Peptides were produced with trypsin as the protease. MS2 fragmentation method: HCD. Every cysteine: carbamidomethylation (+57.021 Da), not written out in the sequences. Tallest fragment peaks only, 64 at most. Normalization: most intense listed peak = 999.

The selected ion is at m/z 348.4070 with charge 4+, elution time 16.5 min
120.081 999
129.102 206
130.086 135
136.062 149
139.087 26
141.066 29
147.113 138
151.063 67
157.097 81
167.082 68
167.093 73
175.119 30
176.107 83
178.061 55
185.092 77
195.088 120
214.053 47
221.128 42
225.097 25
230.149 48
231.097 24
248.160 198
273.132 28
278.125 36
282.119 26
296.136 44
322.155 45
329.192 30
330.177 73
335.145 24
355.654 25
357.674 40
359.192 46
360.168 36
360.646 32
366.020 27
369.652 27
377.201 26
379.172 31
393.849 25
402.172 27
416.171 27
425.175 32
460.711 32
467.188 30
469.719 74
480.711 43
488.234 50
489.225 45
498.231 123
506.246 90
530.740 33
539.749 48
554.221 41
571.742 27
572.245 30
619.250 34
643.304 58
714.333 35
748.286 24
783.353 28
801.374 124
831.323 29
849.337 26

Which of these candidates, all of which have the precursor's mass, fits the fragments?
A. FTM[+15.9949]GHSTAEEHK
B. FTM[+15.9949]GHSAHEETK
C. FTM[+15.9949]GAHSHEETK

FTM[+15.9949]GHSAHEETK, choice B.

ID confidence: almost certain, 99%
Assigned peaks: 147.113 y_1 | 248.160 y_2 | 377.201 y_3 | 506.246 y_4 | 643.304 y_5 | 322.155 y_5(2+) | 357.674 y_6(2+) | 801.374 y_7 | 469.719 y_8(2+) | 498.231 y_9(2+) | 571.742 y_10(2+) | 129.102 y_1-18 | 130.086 y_1-17 | 230.149 y_2-18 | 359.192 y_3-18 | 488.234 y_4-18 | 460.711 y_8-18(2+) | 539.749 y_10-64(2+) | 221.128 a_2 | 167.093 internal GH-28 | 195.088 internal GH | 225.097 internal HS | 231.097 internal ET | 278.125 internal HSA-18 | 282.119 internal GHS | 296.136 internal HSA | 425.175 internal SAHE | 467.188 internal AHEE | 120.081 imm. F | 572.245 y_10(2+) isotope